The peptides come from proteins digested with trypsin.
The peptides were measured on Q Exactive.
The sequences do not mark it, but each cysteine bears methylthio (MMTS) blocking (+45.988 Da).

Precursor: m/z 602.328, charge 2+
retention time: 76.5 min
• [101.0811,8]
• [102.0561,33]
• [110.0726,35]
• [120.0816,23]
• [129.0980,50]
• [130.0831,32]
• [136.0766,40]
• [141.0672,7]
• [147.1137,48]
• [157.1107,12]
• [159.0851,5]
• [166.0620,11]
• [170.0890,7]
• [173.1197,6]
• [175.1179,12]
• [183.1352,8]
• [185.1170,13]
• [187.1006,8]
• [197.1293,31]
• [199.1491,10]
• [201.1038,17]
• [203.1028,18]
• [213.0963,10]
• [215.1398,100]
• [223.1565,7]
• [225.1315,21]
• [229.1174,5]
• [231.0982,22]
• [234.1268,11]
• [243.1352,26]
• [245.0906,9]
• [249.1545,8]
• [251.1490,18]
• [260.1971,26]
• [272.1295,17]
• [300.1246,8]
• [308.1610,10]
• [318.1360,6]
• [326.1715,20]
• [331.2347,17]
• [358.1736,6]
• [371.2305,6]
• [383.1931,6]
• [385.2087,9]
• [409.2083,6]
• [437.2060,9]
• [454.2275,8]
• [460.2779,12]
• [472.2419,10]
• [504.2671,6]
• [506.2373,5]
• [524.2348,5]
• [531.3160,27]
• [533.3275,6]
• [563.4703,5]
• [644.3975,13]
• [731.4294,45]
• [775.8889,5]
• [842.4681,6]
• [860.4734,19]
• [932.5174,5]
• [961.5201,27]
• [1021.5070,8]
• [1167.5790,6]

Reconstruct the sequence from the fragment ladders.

The precursor at m/z 602.328 with charge 2+ has a neutral mass of 1202.641 Da.

Series: y; read from: C-terminus; start: water plus a proton (19.018):
y1 147.1137: +128.0959 = K
y2 260.1971: +113.0834 = L/I
y3 331.2347: +71.0376 = A
y4 460.2779: +129.0432 = E
y5 531.3160: +71.0381 = A
y6 644.3975: +113.0815 = L/I
y7 731.4294: +87.0319 = S
y8 860.4734: +129.0440 = E
y9 961.5201: +101.0467 = T
From the final y ion to the full peptide (MH+): 242.13 = perhaps E + L/I, or K + N (order unknown)

So far the sequence reads [242.13 Da]TESLAEALK, with masses in place of the unread parts. Each L may be isoleucine.

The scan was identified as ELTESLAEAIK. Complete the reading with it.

- EL: calculated 242.127, observed 242.13
Total: 1202.639 Da calculated, 1202.641 Da from the precursor.

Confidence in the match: 0.99
Identified fragments: 147.1137 is y1+ | 260.1971 is y2+ | 331.2347 is y3+ | 460.2779 is y4+ | 531.3160 is y5+ | 644.3975 is y6+ | 731.4294 is y7+ | 860.4734 is y8+ | 961.5201 is y9+ | 243.1352 is b2+ | 842.4681 is y8-H2O+ | 326.1715 is b3-H2O+ | 102.0561 is a1+ | 215.1398 is a2+ | 203.1028 is internal-TE-CO | 231.0982 is internal-TE | 385.2087 is internal-LAEA